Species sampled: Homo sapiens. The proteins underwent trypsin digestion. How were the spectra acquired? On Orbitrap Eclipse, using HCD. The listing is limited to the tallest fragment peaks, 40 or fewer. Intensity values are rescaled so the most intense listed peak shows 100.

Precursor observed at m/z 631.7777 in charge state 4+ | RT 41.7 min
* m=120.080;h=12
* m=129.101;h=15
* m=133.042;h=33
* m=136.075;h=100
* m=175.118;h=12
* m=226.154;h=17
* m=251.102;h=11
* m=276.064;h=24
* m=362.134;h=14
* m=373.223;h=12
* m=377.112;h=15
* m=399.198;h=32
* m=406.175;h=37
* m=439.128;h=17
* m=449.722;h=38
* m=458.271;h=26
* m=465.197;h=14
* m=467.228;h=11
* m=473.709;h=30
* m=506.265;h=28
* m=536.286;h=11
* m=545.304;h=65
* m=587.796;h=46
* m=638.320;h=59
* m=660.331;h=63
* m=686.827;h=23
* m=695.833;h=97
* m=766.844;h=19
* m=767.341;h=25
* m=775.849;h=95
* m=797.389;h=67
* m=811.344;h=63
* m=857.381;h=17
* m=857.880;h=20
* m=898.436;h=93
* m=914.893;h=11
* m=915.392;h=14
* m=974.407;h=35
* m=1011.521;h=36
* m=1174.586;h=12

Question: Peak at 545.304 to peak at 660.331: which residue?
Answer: The separation is 115.027, consistent with aspartate (D) at residue mass 115.027.

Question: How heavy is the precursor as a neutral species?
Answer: Take the m/z, subtract 1.00728, multiply what remains by 4, and you get 2523.082 Da.

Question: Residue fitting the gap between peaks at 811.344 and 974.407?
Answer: The observed gap, 163.063, agrees with the residue mass of tyrosine (Y), 163.063.

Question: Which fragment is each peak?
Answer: [(120.08, "immonium F"), (133.04, "immonium C(cam)"), (136.08, "immonium Y"), (175.12, "y1+"), (226.15, "b2+"), (276.06, "C[+57.0215]D internal"), (373.22, "b3+"), (377.11, "C[+57.0215]DT internal"), (399.20, "y7++"), (406.18, "b6++"), (439.13, "YC[+57.0215]D internal"), (449.72, "y8++"), (458.27, "y4+"), (506.27, "y9++"), (536.29, "b4+"), (545.30, "y5+"), (587.80, "y10++"), (638.32, "y11++"), (660.33, "y6+"), (686.83, "y12-H2O++"), (695.83, "y12++"), (766.84, "y13-H2O++"), (767.34, "y13-NH3++"), (775.85, "y13++"), (797.39, "y7+"), (811.34, "b6+"), (857.38, "y14++"), (857.88, "y14++ isotope"), (898.44, "y8+"), (914.89, "y15++"), (915.39, "y15++ isotope"), (974.41, "b7+"), (1011.52, "y9+"), (1174.59, "y10+")]

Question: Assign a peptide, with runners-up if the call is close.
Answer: PKFYC[+57.0215]DYC[+57.0215]DTYLTHDSPSVR 0.99

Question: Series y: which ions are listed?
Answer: y1, y4, y5, y6, y7, y8, y9, y10, y11, y12, y13, y14 and y15.

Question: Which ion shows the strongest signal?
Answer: m/z 136.075 = immonium Y; the immonium ion of tyrosine.